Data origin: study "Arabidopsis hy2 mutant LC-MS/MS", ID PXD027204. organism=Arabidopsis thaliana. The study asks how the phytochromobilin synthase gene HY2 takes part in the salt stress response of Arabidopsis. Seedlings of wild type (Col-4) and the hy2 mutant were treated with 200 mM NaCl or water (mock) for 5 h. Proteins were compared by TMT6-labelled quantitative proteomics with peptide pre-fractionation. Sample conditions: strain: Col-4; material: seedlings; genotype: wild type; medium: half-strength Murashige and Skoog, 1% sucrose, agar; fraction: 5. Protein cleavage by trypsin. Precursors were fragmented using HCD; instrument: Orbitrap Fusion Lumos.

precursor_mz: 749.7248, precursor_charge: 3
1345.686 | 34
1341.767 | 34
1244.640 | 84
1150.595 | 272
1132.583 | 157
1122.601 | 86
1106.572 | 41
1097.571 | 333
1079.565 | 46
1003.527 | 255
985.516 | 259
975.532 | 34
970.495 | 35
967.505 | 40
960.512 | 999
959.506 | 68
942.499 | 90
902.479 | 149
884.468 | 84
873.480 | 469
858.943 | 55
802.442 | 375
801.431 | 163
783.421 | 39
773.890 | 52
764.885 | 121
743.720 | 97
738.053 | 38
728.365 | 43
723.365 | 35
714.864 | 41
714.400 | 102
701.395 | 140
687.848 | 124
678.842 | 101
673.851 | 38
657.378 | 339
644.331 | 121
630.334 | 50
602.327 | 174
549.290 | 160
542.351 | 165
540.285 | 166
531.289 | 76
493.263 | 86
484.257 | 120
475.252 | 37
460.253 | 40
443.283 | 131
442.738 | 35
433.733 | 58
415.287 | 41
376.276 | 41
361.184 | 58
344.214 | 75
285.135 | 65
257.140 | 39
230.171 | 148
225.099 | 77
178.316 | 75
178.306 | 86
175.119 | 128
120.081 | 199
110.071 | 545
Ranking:
#1 [+229.1629]-NVVDGSTTFHSATVAAVGER	0.99
Chemical formula: C93[13C]4H156N27[15N]O33; Matched intensity: 89%; Precursor neutral mass: 2246.153 Da
Fragment assignments: y10+ = 960.512, imm(H) = 110.071, y9+ = 873.480, y8+ = 802.442, b4+ = 657.378, y11+ = 1097.571, b9+ = 1150.595, b8-H2O+ = 985.516, b8+ = 1003.527, imm(F) = 120.081, y6+ = 602.327, y11-H2O++ = 540.285, b3+ = 542.351, b6+ = 801.431, y11++ = 549.290, b9-H2O+ = 1132.583, b7+ = 902.479, intact tag = 230.171, y7+ = 701.395, b2+ = 443.283, y1+ = 175.119, b11++ = 687.848, b13-H2O++ = 764.885, b10++ = 644.331, b5+ = 714.400, b11-H2O++ = 678.842, p-H2O+++ = 743.720, y10-H2O+ = 942.499, a9+ = 1122.601, b7-H2O+ = 884.468, y12+ = 1244.640, internal-HS = 225.099, y5+ = 531.289, b1+ = 344.214, internal-FH = 285.135, y3+ = 361.184, b15++ = 858.943, b13++ = 773.890, y11-H2O+ = 1079.565, a2+ = 415.287, y4+ = 460.253, y5-H2O++ = 257.140, b6-H2O+ = 783.421, b12++ = 723.365, a8+ = 975.532, y13+ = 1345.686